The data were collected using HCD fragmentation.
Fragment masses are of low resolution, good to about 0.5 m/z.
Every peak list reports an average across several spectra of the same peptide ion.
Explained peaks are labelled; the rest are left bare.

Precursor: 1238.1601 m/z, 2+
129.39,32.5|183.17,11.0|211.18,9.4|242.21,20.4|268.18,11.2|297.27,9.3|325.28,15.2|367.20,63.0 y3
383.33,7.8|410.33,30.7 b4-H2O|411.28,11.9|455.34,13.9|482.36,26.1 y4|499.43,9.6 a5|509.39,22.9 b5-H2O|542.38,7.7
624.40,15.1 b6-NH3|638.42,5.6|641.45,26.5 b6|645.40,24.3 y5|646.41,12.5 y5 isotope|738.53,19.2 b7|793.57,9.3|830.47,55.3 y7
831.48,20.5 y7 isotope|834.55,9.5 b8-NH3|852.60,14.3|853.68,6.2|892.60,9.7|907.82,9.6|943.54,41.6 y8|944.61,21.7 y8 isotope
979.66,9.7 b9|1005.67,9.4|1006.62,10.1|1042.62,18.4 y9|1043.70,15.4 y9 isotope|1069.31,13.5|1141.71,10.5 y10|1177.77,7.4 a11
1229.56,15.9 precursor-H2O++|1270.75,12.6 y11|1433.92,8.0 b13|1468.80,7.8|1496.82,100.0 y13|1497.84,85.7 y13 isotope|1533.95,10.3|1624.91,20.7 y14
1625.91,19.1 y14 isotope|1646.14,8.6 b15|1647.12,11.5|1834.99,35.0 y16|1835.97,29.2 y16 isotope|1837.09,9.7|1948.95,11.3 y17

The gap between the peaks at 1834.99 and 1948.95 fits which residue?
The observed gap, 113.96, agrees with the residue mass of asparagine (N), 114.04.

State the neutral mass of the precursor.
A neutral mass of 2474.306 Da follows from (m/z − 1.00728) × 2.

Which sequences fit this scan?
VLQSVNPIKPEEVVLGQYDGYK
Assignment confidence: 99%
Other candidates: nothing close

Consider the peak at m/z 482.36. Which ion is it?
The signal at m/z 482.36 is annotated y4: the last 4 residues (DGYK), charge 1+.

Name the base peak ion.
The signal at m/z 1496.82 is annotated y13: the last 13 residues (PEEVVLGQYDGYK), charge 1+.